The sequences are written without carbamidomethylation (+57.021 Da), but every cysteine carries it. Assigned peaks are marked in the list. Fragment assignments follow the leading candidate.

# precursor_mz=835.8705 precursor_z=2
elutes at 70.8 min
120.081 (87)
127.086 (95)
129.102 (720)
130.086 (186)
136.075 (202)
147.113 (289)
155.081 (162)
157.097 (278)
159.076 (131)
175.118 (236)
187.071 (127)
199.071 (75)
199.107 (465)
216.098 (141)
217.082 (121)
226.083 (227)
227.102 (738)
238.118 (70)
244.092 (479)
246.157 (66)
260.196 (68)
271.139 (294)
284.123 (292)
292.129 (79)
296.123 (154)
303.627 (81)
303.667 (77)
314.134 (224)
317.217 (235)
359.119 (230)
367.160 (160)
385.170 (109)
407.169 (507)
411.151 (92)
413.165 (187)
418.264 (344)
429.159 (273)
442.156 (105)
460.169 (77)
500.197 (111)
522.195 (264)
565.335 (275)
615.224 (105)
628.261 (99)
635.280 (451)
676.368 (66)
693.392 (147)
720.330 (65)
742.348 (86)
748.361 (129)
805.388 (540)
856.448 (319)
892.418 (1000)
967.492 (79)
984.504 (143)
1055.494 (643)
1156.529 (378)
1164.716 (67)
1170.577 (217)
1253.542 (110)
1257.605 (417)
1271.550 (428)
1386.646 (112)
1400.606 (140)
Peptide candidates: no reliable match
Measured neutral mass: 1669.726 Da

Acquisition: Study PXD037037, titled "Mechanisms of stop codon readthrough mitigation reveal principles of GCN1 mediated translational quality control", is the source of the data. Organisms in this study: Caenorhabditis elegans and Homo sapiens. Enzymatic digestion was performed using trypsin. Spectra from Q Exactive HF, fragmentation method HCD.